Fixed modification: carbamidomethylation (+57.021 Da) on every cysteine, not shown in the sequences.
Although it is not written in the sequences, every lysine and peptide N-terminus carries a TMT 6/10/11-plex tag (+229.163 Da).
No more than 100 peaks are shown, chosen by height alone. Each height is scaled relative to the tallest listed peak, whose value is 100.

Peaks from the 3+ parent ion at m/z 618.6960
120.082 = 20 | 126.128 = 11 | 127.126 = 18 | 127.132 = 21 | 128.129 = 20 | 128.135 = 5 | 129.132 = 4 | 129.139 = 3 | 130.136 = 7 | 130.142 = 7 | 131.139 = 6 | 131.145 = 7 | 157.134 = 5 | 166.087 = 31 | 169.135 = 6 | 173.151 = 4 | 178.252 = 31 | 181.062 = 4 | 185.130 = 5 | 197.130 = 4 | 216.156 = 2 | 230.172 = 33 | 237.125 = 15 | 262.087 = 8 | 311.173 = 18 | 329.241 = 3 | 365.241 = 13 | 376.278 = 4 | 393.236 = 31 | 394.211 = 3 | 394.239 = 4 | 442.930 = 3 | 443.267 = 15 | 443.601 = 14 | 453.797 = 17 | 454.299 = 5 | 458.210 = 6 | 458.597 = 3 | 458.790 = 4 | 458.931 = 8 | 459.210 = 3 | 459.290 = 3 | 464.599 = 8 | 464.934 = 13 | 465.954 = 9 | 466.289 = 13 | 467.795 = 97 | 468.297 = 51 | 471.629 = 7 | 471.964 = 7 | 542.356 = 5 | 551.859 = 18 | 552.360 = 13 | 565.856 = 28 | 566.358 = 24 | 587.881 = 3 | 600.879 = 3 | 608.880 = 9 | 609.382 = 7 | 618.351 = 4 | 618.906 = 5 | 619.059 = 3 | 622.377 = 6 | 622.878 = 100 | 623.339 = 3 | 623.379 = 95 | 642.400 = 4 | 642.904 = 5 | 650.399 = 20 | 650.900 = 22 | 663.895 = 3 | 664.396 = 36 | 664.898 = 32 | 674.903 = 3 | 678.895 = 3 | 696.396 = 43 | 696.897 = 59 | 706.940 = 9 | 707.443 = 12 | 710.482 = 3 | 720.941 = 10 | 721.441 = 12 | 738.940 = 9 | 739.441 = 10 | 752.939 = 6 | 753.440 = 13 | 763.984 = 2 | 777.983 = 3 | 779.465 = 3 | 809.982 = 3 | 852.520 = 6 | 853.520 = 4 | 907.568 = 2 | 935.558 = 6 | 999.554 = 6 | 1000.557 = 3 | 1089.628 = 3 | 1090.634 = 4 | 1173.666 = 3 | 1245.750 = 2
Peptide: YPSKPVNM[Oxidation]IIAF
Est. probability: 99%
Molecular formula: C82[13C]8H142N16[15N]2O21S; Precursor mass error: +7.3 ppm; Share of listed intensity explained: 61%; Protein's organism: Desulfitobacterium hafniense; Termini: one end was not made by the enzyme; Residues whose order the peaks leave open: P2-K4, P5-V6
Marked peaks: 622.878: b7²⁺ | 467.795: b4²⁺ | 623.379: b7²⁺ isotope | 696.897: b8²⁺ isotope | 468.297: b4²⁺ isotope | 696.396: b8²⁺ | 230.172: tag ion | 393.236: b1 | 166.087: y1 | 565.856: b6²⁺ | 566.358: b6²⁺ isotope | 127.132: tag reporter | 128.129: tag reporter | 120.082: F immonium | 127.126: tag reporter | 311.173: int(PVN) | 237.125: y2 | 365.241: a1 | 126.128: tag reporter | 131.145: tag reporter | 130.136: tag reporter | 130.142: tag reporter | 852.520: int(PSKPVN) | 752.939: b9²⁺ | 458.210: int(PVNM[Oxidation]) | 131.139: tag reporter | 542.356: int(PSK) | 128.135: tag reporter | 129.132: tag reporter | 394.239: b1 isotope | 853.520: int(PSKPVN) isotope | 458.790: b4-H2O²⁺ | 459.290: b4-H2O²⁺ isotope | 129.139: tag reporter

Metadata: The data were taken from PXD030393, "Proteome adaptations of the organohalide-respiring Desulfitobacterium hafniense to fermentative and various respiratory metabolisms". The sample originates from Desulfitobacterium hafniense DCB-2. Experimental condition: strain: DCB-2; material: cells; extract: OFF-Gel peptide fraction; fraction: 11. Digest: trypsin. Tandem mass spectra were obtained on Orbitrap Fusion Lumos by means of HCD fragmentation.